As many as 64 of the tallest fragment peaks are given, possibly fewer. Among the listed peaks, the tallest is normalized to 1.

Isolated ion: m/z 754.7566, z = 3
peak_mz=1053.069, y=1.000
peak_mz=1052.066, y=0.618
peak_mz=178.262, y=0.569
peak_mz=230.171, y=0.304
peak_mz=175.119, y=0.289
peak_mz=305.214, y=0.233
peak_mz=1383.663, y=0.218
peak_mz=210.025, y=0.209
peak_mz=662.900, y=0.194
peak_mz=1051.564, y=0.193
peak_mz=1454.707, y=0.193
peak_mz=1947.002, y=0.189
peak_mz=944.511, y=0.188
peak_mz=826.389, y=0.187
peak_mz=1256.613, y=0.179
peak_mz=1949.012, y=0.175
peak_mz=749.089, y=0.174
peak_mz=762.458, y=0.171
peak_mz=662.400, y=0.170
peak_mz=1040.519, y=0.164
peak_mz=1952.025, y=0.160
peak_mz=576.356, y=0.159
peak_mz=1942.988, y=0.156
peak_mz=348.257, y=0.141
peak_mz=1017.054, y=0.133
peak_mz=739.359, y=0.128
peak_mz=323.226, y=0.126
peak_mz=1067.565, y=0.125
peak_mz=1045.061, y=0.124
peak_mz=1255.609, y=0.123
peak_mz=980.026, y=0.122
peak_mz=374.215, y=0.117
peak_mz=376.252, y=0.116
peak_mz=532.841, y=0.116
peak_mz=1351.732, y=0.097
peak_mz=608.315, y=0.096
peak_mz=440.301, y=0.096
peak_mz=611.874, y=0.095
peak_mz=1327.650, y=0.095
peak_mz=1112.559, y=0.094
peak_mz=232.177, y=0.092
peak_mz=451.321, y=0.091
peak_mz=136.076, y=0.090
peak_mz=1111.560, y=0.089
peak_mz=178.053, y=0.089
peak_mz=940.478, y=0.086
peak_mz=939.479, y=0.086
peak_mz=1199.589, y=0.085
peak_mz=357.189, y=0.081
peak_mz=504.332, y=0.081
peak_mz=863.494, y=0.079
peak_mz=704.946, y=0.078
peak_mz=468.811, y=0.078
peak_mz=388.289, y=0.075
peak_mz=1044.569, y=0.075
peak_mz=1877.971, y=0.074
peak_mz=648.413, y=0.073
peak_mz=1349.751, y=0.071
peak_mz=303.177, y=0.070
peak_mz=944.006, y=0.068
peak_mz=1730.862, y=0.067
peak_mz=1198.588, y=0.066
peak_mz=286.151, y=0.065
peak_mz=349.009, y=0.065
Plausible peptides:
1) (tmtpro)-AK(tmtpro)AGAGSATLSMAYAGAR (prob. 99%)
Calculated mass: 2261.2447 Da; Intensity explained: 46%; Bond coverage: 16 of 17; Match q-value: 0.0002; Protein match: Malate dehydrogenase, mitochondrial (Mdh2, P08249); Protein positions: 240-257; Species: Mus musculus; Observed mass: 2261.248 Da; Order not shown by the fragments: G16-A17
Annotated peaks: 136.08 imm Y, 175.12 y1, 286.15 y3-NH3, 303.18 y3, 305.21 cleaved tag, 348.26 a1, 357.19 y4-NH3, 374.22 y4, 376.25 b1, 440.30 b3^2, 468.81 b4^2, 504.33 b5^2, 532.84 b6^2, 576.36 b7^2, 608.32 y6, 611.87 b8^2, 662.40 b9^2, 662.90 b9^2 isotope, 739.36 y7, 749.09 precursor-NH3^3, 762.46 b11^2, 826.39 y8, 863.49 b13^2, 939.48 y9, 940.48 y9 isotope, 944.01 y17^2, 1040.52 y10, 1044.57 b17^2, 1111.56 y11, 1112.56 y11 isotope, 1198.59 y12, 1199.59 y12 isotope, 1255.61 y13, 1256.61 y13 isotope, 1383.66 y15, 1454.71 y16

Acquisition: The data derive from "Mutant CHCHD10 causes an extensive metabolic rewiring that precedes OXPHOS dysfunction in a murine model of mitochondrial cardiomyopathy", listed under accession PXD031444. The biological material was derived from Mus musculus. Recorded for this sample: material: heart. Protein cleavage by trypsin. Spectra from Orbitrap Fusion Lumos, fragmentation method HCD.